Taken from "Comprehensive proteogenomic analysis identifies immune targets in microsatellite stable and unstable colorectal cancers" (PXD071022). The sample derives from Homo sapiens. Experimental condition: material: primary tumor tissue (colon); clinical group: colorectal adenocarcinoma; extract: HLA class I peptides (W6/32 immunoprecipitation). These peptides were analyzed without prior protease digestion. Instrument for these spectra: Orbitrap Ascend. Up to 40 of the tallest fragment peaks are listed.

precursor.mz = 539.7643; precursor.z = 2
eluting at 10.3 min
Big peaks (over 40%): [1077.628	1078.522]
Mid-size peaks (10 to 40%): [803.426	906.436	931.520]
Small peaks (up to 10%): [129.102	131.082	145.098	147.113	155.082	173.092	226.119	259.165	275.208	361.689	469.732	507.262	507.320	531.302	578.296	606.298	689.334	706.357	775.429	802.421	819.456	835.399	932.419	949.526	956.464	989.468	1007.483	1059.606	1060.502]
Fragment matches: 129.10 = y1-H2O, 145.10 = a2, 147.11 = y1, 155.08 = b2-H2O, 173.09 = b2, 226.12 = b3-H2O, 507.26 = y4, 578.30 = y5, 689.33 = y6-NH3, 706.36 = y6, 835.40 = y7, 906.44 = y8, 932.42 = b9, 989.47 = y9-H2O, 1007.48 = y9, 1078.52 = precursor
Best hit: ATAEQACKEK
Posterior probability: 99%
PTMs: none | Elemental formula: C43H75N13O17S | Theoretical neutral mass: 1077.5125 Da | Precursor error: +1.5 ppm | Bonds covered: 7 of 9 | Source protein: Ribosome-binding protein 1 (RRBP1, Q9P2E9) | Residues the ladder does not order: C7-E9